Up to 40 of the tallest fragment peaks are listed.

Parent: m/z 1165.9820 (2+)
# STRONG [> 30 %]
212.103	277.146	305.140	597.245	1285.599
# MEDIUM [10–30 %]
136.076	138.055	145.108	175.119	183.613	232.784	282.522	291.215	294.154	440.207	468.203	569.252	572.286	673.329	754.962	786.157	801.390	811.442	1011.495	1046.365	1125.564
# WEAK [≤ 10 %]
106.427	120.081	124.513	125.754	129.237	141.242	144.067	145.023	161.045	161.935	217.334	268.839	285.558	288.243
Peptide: (itraq4)-C(cam)YEC(cam)SSDC(cam)PNLQTYFSR
Certainty: 0.99
Modifications: an iTRAQ 4-plex tag on the N-terminus, carbamidomethylation on C1, carbamidomethylation on C4 and carbamidomethylation on C8 | Formula: C94[13C]3H143N26[15N]O34S3 | Monoisotopic mass: 2329.9524 Da | Share of listed intensity explained: 68% | Cleavages seen: 9 of 16 | Measured neutral mass: 2329.949 Da | Order not fixed by the main ion series: C4-D7, P9-L11, Y14-S16
Fragment ions:
b1	305.14
a1	277.15
b3	597.25
PN internal	212.10
y10	1285.60
b2	468.20
b7	1046.37
y6	801.39
a3	569.25
y1	175.12
y9	1125.56
y4	572.29
whole tag	145.11
y5	673.33
a2	440.21
imm(Y)	136.08
y8-NH3	1011.50
imm(F)	120.08

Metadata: Origin (species): Mus musculus. Sample details: material: sperm; itraq mix: Cmtm4 knockout and wild type. Peptides were produced with trypsin as the protease. Mass spectrometer used: Q Exactive.